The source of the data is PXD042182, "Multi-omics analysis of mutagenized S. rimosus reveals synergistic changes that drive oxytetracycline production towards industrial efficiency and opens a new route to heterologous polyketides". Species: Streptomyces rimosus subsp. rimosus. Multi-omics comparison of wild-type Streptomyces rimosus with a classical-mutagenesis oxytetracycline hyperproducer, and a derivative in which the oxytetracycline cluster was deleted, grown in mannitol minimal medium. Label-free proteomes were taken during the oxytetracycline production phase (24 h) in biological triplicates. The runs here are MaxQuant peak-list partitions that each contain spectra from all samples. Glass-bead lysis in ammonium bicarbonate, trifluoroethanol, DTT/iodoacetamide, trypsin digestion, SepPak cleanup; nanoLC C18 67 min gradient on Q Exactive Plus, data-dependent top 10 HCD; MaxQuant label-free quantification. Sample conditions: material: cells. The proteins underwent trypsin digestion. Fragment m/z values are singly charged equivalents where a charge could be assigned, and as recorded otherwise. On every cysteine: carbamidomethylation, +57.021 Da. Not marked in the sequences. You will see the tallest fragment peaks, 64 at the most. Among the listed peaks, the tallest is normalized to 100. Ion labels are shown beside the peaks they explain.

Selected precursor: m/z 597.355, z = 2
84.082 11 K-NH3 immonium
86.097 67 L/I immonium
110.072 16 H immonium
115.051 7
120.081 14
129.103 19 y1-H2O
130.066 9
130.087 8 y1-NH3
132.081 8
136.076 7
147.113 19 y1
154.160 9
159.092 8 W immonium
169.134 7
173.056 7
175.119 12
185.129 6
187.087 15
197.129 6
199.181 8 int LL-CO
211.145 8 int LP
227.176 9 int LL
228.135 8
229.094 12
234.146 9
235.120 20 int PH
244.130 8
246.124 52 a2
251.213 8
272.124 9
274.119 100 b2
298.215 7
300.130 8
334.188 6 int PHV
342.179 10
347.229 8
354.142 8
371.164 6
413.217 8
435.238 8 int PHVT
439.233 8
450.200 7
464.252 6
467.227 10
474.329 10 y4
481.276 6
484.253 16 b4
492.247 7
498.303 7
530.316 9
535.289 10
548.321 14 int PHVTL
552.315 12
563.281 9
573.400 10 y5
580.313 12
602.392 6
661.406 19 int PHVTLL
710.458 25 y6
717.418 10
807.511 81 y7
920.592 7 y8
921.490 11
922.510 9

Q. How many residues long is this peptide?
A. Number of residues: 10.

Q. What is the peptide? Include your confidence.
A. SWLPHVTLLK (confidence 99%)

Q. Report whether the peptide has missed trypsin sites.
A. There are none.

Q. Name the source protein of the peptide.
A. 2-dehydro-3-deoxygluconokinase (kdgK4, A0ABY3ZB61), residues 179 to 188.

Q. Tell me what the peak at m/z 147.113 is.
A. The peak at m/z 147.113 belongs to y1, i.e. the last residue (K), charge 1+.